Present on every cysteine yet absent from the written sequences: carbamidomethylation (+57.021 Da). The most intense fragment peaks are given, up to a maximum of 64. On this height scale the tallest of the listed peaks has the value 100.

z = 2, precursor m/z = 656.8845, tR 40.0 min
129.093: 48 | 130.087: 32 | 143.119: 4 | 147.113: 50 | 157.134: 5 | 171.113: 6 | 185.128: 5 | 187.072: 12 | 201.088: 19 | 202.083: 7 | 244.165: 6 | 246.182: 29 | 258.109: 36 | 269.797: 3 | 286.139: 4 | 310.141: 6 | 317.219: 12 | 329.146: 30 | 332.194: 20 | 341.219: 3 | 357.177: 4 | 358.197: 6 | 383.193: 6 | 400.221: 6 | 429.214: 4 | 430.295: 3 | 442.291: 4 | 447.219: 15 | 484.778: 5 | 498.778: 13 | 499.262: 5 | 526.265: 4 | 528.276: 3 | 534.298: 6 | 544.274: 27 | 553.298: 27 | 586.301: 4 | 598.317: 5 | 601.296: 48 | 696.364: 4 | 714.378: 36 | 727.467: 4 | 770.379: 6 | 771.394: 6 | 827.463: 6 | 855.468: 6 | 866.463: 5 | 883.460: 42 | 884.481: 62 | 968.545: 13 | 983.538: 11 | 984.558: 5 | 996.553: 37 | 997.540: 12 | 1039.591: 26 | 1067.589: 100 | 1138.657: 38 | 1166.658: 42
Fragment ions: 147.113 [y1 +K], 246.182 [y2 +V], 317.219 [y3 +A], 727.467 [y7], 442.291 [y8^2 +R], 202.083 [b2 +SN], 586.301 [b5 +LDR], 770.379 [b7 +PS], 883.460 [b8 +I], 996.553 [b9 +L], 498.778 [b9^2], 1067.589 [b10 +A], 534.298 [b10^2], 1166.658 [b11 +V], 130.087 [y1-NH3], 855.468 [a8], 1039.591 [a10], 1138.657 [a11], 499.262 [internal NLDR]
What it could be:
1) SNLDRPSILAVK	0.99
Backbone bonds with an ion: 8 of 11; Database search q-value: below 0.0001; Protein: Uncharacterized protein (BruAb1_0692, Q57E67); Residues: 41-52; Organism: Brucella abortus; Observed mass: 1311.754 Da

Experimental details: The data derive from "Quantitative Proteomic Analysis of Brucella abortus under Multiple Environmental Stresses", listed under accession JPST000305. The sample material stems from Brucella abortus. The sample: strain: 104-M; material: cells. The enzyme used for digestion was trypsin. Instrument = Q Exactive.